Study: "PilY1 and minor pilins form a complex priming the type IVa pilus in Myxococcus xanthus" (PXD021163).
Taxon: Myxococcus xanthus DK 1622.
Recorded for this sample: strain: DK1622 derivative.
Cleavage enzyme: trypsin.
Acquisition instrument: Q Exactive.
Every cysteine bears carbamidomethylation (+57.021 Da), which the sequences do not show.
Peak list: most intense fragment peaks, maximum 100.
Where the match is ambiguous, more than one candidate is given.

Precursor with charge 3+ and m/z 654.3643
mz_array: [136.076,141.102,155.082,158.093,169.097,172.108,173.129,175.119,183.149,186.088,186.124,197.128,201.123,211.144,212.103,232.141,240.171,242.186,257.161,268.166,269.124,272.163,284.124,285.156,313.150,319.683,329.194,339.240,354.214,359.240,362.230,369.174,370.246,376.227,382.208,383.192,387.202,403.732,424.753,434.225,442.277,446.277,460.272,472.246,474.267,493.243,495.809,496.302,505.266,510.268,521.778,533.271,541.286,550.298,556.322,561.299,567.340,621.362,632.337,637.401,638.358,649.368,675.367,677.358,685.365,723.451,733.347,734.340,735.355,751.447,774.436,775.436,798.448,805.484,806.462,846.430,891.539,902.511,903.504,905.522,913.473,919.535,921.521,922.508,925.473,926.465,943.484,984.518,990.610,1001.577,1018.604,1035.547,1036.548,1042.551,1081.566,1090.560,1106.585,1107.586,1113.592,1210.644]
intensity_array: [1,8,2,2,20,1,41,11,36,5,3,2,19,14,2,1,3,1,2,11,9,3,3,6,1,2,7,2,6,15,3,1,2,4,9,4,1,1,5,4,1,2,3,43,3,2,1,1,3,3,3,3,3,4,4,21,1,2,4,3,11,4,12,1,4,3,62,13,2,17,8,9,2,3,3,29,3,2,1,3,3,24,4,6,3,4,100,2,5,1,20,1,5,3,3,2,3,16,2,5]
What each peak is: 943.484 -> y9, 733.347 -> y7, 472.246 -> y9 2+, 183.149 -> int. LP-CO, 846.430 -> y8, 919.535 -> b10, 561.299 -> y5, 1018.604 -> b11, 169.097 -> int. AP, 751.447 -> b8, 359.240 -> y3, 211.144 -> int. LP, 268.166 -> int. PAV, 175.119 -> y1, 638.358 -> b7, 382.208 -> int. PGNL, 269.124 -> int. PGN, 141.102 -> b3-H2O 2+, 285.156 -> int. GNL, 354.214 -> int. KGAP, 1210.644 -> y12, 990.610 -> a11, 424.753 -> b9 2+, 376.227 -> b8 2+, 550.298 -> int. PGNLPA, 383.192 -> int. PLGD, 926.465 -> y9-NH3, 460.272 -> b10 2+, 925.473 -> y9-H2O, 186.124 -> int. KG, 1042.551 -> y10, 521.778 -> y10 2+, 891.539 -> a10, 723.451 -> a8, 474.267 -> y4, 257.161 -> int. KGA, 319.683 -> b7 2+, 902.511 -> b10-NH3, 1113.592 -> y11, 197.128 -> int. VP, 370.246 -> b4, 158.093 -> y1-NH3, 155.082 -> int. PG, 242.186 -> b2, 1001.577 -> b11-NH3
Peptide: LKGAPGNLPAVPLGDSDALR (prob. 0.99)
Modified residues: none; Formula: C86H145N25O27; Calculated mass: 1960.0742 Da; Bond coverage: 13 of 19; Organism: Myxococcus xanthus; Order not shown by the fragments: L1-K2, G3-A4, P5-N7, G14-D15, A18-L19
Probable co-eluting peptide: TVANFVGLATGEK, 2+, precursor 653.85. Ions: 201.123 -> b2, 272.163 -> b3, 434.225 -> y4, 533.271 -> b5, 632.337 -> b6, 675.367 -> y7, 774.436 -> y8, 1035.547 -> y10, 1106.585 -> y11